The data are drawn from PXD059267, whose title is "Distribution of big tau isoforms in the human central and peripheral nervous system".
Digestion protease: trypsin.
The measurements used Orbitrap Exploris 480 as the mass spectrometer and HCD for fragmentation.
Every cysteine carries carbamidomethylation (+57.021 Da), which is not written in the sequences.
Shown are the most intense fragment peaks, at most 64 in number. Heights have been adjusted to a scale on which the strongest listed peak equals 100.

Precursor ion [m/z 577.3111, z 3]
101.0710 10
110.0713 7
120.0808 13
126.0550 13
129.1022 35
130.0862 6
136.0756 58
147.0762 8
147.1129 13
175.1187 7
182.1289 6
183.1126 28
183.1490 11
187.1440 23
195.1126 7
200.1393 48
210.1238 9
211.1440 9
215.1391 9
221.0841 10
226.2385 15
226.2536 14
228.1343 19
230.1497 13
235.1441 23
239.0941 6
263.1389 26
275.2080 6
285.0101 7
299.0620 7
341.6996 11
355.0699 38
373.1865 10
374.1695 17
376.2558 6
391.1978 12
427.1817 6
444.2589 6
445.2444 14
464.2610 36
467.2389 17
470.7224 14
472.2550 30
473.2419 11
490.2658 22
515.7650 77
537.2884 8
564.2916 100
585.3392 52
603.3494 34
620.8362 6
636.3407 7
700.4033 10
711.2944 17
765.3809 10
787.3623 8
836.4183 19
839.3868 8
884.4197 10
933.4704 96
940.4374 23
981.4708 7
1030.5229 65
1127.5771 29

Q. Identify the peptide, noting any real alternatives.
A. QVYVLPPPAEEMTKK
Estimated confidence: confident

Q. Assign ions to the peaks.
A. 101.0710 [a1] | 129.1022 [y1-H2O] | 130.0862 [y1-NH3] | 136.0756 [immonium Y] | 147.1129 [y1] | 183.1490 [internal-LP-CO] | 195.1126 [internal-PP] | 200.1393 [a2] | 210.1238 [b2-H2O] | 211.1440 [internal-LP] | 228.1343 [b2] | 230.1497 [internal-TK] | 235.1441 [internal-VY-CO] | 263.1389 [internal-VY] | 275.2080 [y2] | 373.1865 [b3-H2O] | 374.1695 [b3-NH3] | 376.2558 [y3] | 391.1978 [b3] | 427.1817 [internal-PAEE] | 467.2389 [y8^2] | 472.2550 [b4-H2O] | 473.2419 [b4-NH3] | 490.2658 [b4] | 515.7650 [y9^2] | 564.2916 [y10^2] | 585.3392 [b5-H2O] | 603.3494 [b5] | 620.8362 [y11^2] | 636.3407 [y5] | 700.4033 [b6] | 765.3809 [y6] | 836.4183 [y7] | 933.4704 [y8] | 1030.5229 [y9] | 1127.5771 [y10]

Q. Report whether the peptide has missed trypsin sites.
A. 1 missed: after K14.

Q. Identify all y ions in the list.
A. y1, y2, y3, y5, y6, y7, y8, y9, y10 and y11.

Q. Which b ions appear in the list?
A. b2, b3, b4, b5 and b6.